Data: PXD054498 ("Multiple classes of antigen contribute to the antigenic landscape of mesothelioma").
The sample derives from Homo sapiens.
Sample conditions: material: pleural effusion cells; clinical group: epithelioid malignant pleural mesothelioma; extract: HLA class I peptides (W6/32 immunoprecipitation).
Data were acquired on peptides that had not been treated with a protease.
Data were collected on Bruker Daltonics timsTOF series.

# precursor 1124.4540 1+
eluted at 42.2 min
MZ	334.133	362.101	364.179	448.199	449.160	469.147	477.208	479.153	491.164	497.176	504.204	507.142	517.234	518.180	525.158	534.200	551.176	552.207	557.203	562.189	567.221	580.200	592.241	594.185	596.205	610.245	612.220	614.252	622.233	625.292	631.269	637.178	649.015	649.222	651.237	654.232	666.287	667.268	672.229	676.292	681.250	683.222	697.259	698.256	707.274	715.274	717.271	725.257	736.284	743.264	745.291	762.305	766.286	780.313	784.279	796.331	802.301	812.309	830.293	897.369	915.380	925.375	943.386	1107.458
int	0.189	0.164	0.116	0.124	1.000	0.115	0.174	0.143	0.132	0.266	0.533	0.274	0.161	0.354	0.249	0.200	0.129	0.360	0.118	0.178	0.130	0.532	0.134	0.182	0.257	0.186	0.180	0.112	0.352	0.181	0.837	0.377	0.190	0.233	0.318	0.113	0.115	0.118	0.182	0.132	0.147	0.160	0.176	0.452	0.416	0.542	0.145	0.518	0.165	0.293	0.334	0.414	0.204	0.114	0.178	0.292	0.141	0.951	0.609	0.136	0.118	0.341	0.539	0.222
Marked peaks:
b3 334.133
DDM internal 362.101
y3-H2O 364.179
b4 449.160
DDMY internal 525.158
a5 552.207
b5-H2O 562.189
b5 580.200
y5 676.292
a6 715.274
b6-H2O 725.257
b6 743.264
a7 802.301
b7 830.293
a8 915.380
b8-H2O 925.375
b8 943.386
Possible identities:
1. FADDMYSLY | 99%
Elemental formula: C52H69N9O17S; Calculated monoisotopic mass: 1123.4532 Da; Precursor error: -5.8 ppm; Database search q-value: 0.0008; Protein: Renin receptor (ATP6AP2, O75787); Residues: 247-255; Species: Homo sapiens; Neutral mass: 1123.447 Da; Residues whose order the peaks leave open: F1-D3